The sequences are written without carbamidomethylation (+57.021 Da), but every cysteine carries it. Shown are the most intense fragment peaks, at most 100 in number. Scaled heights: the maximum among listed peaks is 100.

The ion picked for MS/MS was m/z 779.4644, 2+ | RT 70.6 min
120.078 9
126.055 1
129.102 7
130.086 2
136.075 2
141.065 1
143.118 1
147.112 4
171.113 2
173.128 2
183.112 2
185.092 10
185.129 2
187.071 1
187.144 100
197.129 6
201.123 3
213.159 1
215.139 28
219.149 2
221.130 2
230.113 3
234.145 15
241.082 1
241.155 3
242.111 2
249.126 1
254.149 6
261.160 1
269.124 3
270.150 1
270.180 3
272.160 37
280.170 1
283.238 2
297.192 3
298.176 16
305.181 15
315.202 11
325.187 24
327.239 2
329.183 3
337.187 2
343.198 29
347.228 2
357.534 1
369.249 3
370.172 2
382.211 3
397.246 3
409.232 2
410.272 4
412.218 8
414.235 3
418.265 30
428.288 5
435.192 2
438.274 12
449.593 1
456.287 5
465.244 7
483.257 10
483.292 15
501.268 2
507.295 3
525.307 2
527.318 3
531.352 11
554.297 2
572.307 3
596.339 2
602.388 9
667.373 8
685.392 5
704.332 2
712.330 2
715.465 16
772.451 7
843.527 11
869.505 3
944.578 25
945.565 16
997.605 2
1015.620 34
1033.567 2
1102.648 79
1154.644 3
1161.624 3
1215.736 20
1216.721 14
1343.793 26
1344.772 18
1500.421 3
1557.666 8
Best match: TIGALSATQLAILASK, probability 0.99
Modified residues: none | Elemental formula: C69H124N18O22 | Precursor mass error: +0.3 ppm | Matched intensity: 72% | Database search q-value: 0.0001 | From protein: Armadillo-domain containing rhoptry protein (PF3D7_0414900, C0H4A5) | Position in protein: 80-95 | Species: Plasmodium falciparum | Observed mass: 1556.914 Da | Residues whose order the peaks leave open: T1-I2
Ion assignments:
147.112 y1
234.145 y2
305.181 y3
418.265 y4
531.352 y5
602.388 y6
715.465 y7
843.527 y8
944.578 y9
1015.620 y10
1102.648 y11
1215.736 y12
1343.793 y14
215.139 b2
272.160 b3
343.198 b4
456.287 b5
129.102 y1-H2O
130.086 y1-NH3
997.605 y10-H2O
197.129 b2-H2O
254.149 b3-H2O
325.187 b4-H2O
438.274 b5-H2O
525.307 b6-H2O
596.339 b7-H2O
187.144 a2
315.202 a4
428.288 a5
143.118 internal IG-CO
171.113 internal IG
173.128 internal LS-CO
183.112 internal LS-H2O
185.129 internal AL
201.123 internal LS
230.113 internal TQ
329.183 internal GALS
369.249 internal AILA
414.235 internal ATQL

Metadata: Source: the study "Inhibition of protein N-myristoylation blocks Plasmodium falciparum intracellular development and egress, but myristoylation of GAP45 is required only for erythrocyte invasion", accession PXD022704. Species of origin: Plasmodium falciparum 3D7. Conditions of this sample: strain: 3D7; material: schizont-stage parasites (saponin-lysed infected erythrocytes); treatment: vehicle (DMSO); time: 11 hours labelling, 34 to 45 hours post-invasion; medium: RPMI 1640 with Albumax II; extract: YnMyr-labelled proteins, neutravidin enriched. The peptides come from proteins digested with trypsin. Measured on Q Exactive.